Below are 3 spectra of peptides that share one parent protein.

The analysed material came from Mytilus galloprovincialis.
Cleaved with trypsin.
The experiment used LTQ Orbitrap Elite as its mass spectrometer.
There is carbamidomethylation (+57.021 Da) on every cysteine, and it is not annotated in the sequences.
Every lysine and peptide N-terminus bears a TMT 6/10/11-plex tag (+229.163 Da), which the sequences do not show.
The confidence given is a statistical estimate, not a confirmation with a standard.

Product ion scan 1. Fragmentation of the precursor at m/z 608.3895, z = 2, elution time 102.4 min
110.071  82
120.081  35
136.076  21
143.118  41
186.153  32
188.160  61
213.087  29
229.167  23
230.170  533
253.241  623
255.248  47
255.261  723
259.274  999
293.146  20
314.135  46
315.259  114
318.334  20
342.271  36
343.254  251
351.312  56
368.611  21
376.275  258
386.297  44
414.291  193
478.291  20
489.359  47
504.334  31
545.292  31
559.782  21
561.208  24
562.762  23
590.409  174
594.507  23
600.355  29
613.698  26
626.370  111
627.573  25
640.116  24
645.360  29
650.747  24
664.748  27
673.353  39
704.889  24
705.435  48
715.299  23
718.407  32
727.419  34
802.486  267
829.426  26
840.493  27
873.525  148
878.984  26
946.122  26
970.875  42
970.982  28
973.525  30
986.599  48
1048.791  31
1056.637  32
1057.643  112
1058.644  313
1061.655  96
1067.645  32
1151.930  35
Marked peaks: 376.275 -> y1 +K | 489.359 -> y2 +L | 590.409 -> y3 +T | 705.435 -> y4 +D | 802.486 -> y5 +P | 873.525 -> y6 +A | 343.254 -> b1 +L | 414.291 -> b2 +A | 626.370 -> b4 +PD | 727.419 -> b5 +T | 315.259 -> a1 | 386.297 -> a2 | 314.135 -> int PDT | 230.170 -> cleaved tag
Rank 1: LAPDTLK
ID confidence: confident
Competing matches: none

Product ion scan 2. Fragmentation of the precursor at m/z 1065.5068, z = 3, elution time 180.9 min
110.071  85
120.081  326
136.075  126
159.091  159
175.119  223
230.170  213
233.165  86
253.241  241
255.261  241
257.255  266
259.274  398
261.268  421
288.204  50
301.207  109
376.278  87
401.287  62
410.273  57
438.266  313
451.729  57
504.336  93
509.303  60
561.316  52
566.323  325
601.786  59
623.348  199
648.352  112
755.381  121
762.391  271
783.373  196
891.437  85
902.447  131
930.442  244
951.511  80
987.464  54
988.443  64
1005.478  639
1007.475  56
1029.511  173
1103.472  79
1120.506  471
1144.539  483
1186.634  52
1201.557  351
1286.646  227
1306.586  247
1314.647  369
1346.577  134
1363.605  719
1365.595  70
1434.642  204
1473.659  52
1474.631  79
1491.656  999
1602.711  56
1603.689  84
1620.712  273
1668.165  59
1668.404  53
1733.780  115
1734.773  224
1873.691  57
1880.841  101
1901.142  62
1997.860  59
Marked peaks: 175.119 -> y1 +R | 288.204 -> y2 +I | 401.287 -> y3 +L | 561.316 -> y4 +C | 648.352 -> y5 +S | 762.391 -> y6 +N | 891.437 -> y7 +E | 1005.478 -> y8 +N | 1120.506 -> y9 +D | 1306.586 -> y10 +W | 1363.605 -> y11 +G | 1434.642 -> y12 +A | 1491.656 -> y13 +G | 1620.712 -> y14 +E | 1733.780 -> y15 +L | 1880.841 -> y16 +F | 301.207 -> b1 +A | 438.266 -> b2 +H | 566.323 -> b3 +Q | 623.348 -> b4 +G | 783.373 -> b5 +C | 930.442 -> b6 +F | 1029.511 -> b7 +V | 1144.539 -> b8 +D | 1201.557 -> b9 +G | 1314.647 -> b10 +L | 987.464 -> y8-H2O | 988.443 -> y8-NH3 | 1103.472 -> y9-NH3 | 1346.577 -> y11-NH3 | 1473.659 -> y13-H2O | 1474.631 -> y13-NH3 | 1602.711 -> y14-H2O | 1603.689 -> y14-NH3 | 410.273 -> a2 | 755.381 -> a5 | 902.447 -> a6 | 1286.646 -> a10 | 110.071 -> H immonium | 120.081 -> F immonium | 159.091 -> W immonium | 230.170 -> cleaved tag | 1734.773 -> y15 M+1
Rank 1: AHQGCFVDGLFLEGAGWDNENSCLIR
ID confidence: confident
Competing matches: none

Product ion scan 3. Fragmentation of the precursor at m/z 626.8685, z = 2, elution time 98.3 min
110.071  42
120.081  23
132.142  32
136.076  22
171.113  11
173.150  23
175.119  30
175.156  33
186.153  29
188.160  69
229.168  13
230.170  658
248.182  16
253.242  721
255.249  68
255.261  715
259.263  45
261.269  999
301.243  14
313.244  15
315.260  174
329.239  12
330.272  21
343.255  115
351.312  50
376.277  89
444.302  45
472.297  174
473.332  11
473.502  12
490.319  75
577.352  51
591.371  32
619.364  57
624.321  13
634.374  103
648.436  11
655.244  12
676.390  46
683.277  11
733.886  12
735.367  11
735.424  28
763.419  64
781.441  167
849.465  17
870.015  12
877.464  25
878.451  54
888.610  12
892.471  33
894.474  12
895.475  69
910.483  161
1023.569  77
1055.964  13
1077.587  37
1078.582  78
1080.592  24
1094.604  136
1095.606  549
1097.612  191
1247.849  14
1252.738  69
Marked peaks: 376.277 -> y1 +K | 490.319 -> y2 +N | 577.352 -> y3 +S | 634.374 -> y4 +G | 781.441 -> y5 +F | 910.483 -> y6 +E | 343.255 -> b1 +I | 472.297 -> b2 +E | 619.364 -> b3 +F | 676.390 -> b4 +G | 763.419 -> b5 +S | 877.464 -> b6 +N | 892.471 -> y6-H2O | 315.260 -> a1 | 444.302 -> a2 | 591.371 -> a3 | 735.424 -> a5 | 849.465 -> a6 | 1252.738 -> prec | 120.081 -> F immonium | 230.170 -> cleaved tag
Rank 1: IEFGSNK
ID confidence: confident
Competing matches: none

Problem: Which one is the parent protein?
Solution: Dynein heavy chain, axonemal (MGAL_10B089675, A0A8B6FDU3).

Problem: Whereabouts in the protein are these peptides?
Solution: IEFGSNK (726-732), LAPDTLK (1116-1122), AHQGCFVDGLFLEGAGWDNENSCLIR (1199-1224).

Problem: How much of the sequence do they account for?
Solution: Of the 1298 residues in the protein, the peptides cover 40, or 3%.